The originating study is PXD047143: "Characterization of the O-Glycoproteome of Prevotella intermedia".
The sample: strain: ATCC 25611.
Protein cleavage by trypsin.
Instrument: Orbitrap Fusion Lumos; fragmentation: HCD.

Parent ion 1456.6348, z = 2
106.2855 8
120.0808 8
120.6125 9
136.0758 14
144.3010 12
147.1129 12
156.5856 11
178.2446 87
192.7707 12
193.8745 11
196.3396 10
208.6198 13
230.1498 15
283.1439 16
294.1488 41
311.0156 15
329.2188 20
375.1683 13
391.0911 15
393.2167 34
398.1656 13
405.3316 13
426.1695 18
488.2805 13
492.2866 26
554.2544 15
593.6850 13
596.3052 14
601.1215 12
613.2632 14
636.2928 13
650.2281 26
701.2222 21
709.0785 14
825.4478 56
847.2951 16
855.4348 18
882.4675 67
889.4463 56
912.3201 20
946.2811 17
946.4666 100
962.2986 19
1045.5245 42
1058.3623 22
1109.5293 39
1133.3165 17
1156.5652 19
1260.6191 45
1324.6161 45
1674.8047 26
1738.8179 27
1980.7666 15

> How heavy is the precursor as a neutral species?
The calculation (m/z − 1.00728) × 2 returns 2911.255 Da.

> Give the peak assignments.
147.1129	y1
294.1488	y2
393.2167	y3
492.2866	y4
889.4463	y8
946.4666	y9
1109.5293	y10
1324.6161	y12
1738.8179	y15
426.1695	b3
701.2222	b5
962.2986	b7
230.1498	y2-CH4SO
329.2188	y3-CH4SO
825.4478	y8-CH4SO
882.4675	y9-CH4SO
1045.5245	y10-CH4SO
1260.6191	y12-CH4SO
1674.8047	y15-CH4SO
1058.3623	b8-NH3
283.1439	a2
398.1656	a3
375.1683	int(M(+15.99)NL)
391.0911	int(DC(+57.02)D)
596.3052	int(PGNEVV)
120.0808	immonium F
136.0758	immonium Y

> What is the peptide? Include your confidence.
YFDC(+57.02)DM(+15.99)NLVDWLSQYGPGNEVVM(+15.99)K
Match probability: 99%

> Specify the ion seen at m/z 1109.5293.
The peak at m/z 1109.5293 is y10: the last 10 residues (YGPGNEVVMK), charge 1+.